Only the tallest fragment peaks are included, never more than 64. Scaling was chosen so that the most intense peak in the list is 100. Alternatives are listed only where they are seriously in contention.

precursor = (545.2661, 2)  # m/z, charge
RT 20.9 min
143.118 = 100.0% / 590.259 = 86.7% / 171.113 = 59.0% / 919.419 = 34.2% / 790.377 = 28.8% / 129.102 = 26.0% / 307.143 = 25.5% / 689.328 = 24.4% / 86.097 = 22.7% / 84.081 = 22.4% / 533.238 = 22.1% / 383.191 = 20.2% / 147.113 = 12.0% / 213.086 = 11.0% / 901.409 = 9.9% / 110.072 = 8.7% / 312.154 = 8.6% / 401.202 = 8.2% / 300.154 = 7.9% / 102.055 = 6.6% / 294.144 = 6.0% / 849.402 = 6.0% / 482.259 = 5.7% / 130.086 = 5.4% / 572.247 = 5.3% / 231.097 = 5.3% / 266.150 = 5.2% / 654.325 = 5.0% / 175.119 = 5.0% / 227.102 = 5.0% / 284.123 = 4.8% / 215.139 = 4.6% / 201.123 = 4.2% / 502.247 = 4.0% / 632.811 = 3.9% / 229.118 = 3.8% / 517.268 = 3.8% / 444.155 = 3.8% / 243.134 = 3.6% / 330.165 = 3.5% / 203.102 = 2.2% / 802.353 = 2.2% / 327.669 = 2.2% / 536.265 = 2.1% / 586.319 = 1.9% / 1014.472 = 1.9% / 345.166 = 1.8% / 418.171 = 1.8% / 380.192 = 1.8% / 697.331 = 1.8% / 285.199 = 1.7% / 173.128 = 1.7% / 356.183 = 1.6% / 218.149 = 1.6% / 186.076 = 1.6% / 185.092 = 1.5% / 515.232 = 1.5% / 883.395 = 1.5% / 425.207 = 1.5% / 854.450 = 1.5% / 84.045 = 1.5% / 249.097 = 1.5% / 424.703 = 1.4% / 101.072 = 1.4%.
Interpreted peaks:
147.113,y1 +K
307.143,y2 +C(cam)
533.238,y4 +PE
590.259,y5 +G
689.328,y6 +V
345.166,y6++
790.377,y7 +T
919.419,y8 +E
171.113,b2 +AV
300.154,b3 +E
401.202,b4 +T
129.102,y1-H2O
130.086,y1-NH3
418.171,y3-H2O
515.232,y4-H2O
572.247,y5-H2O
901.409,y8-H2O
383.191,b4-H2O
482.259,b5-H2O
143.118,a2
536.265,precursor-H2O++
173.128,internal-TV-CO
201.123,internal-TV
203.102,internal-ET-CO
213.086,internal-ET-H2O
227.102,internal-PE
229.118,internal-VE
231.097,internal-ET
284.123,internal-GPE
312.154,internal-VET-H2O
330.165,internal-VET
444.155,internal-GPEC(cam)
84.045,imm E-H2O
84.081,imm K-NH3
102.055,imm E
Plausible peptides:
- AVETVGPEC(cam)K | high, 99%
Modifications: carbamidomethylation on C9; Mass error: +0.4 ppm; Backbone bonds with an ion: 7 of 9; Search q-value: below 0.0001; Neutral mass: 1088.518 Da

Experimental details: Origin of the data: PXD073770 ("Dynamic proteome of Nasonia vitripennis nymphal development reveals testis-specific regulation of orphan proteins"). The sample material stems from Nasonia vitripennis. Proteolysis was carried out with trypsin. The instrument in this experiment was Q Exactive HF.